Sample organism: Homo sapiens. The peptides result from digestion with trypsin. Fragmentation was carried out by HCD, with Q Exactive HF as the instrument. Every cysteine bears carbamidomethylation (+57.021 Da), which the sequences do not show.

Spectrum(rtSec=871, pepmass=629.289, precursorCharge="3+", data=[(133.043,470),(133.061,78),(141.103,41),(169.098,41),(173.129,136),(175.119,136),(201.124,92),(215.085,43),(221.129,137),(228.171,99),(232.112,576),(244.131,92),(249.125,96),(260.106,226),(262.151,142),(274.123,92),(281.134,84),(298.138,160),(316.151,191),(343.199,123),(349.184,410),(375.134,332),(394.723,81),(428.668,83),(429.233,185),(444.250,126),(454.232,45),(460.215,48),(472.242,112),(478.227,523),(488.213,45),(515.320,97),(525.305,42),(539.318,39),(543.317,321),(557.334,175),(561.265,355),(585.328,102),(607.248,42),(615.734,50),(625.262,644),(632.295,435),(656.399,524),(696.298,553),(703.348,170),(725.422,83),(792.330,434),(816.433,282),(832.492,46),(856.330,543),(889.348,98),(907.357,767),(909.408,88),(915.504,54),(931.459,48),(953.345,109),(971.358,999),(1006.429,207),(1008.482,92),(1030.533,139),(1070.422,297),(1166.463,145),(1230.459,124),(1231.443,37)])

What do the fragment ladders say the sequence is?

From precursor m/z 629.289 and charge 3+, the neutral mass comes to 1884.845 Da.

The y series goes from the C-terminus, and its starting value is water plus a proton (19.018):
y1 175.119: +156.101 = R
y2 262.151: +87.032 = S
y3 349.184: +87.033 = S
y4 478.227: +129.043 = E
y5 625.262: +147.035 = M(+15.99)
y6 696.298: +71.036 = A
y7 856.330: +160.032 = C(+57.02)
y8 971.358: +115.028 = D
y9 1070.422: +99.064 = V
y10 1230.459: +160.037 = C(+57.02)
Subtract the last y ion from the whole peptide (MH+): 655.39 = a gap (residues unknown)

b series (read from the N-terminus; start 1.007, a proton):
b2 228.171: +227.164 = a gap that fits K + V (order open)
b3 343.199: +115.028 = D
b5 543.317: +200.118 = a gap that fits L/I + S, or T + V (order open)
b6 656.399: +113.082 = L/I
b7 816.433: +160.034 = C(+57.02)
b8 915.504: +99.071 = V
b9 1030.533: +115.029 = D

These steps get as far as <227.164>D<200.118>LCVDCAM(+15.99)ESSR, leaving the gaps open. L is written for L/I.

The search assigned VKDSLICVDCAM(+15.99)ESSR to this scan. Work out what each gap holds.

227.164 = VK (calculated 227.163)
200.118 = SL (calculated 200.116)
The whole peptide comes to 1884.838 Da, against 1884.845 measured.

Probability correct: 0.99
Explained peaks:
y8 971.358
y8-CH4SO 907.357
y5 625.262
int(CV-CO) 232.112
y6 696.298
y7 856.330
b6 656.399
y4 478.227
imm C(cam) 133.043
y7-CH4SO 792.330
y3 349.184
y5-CH4SO 561.265
int(CVD) 375.134
b5 543.317
y9 1070.422
b7 816.433
int(CV) 260.106
y9-CH4SO 1006.429
int(DSL) 316.151
int(DSLI) 429.233
int(DSL-H2O) 298.138
y10-CH4SO 1166.463
y2 262.151
b9 1030.533
y1 175.119
int(SL-CO) 173.129
y10 1230.459
b3 343.199
y8-H2O 953.345
b2 228.171
a5 515.320
int(IC) 274.123
int(SL) 201.124
int(KD) 244.131
y7^2+ 428.668
b8 915.504
y10^2+ 615.734
y4-H2O 460.215
y5-H2O 607.248
b5-H2O 525.305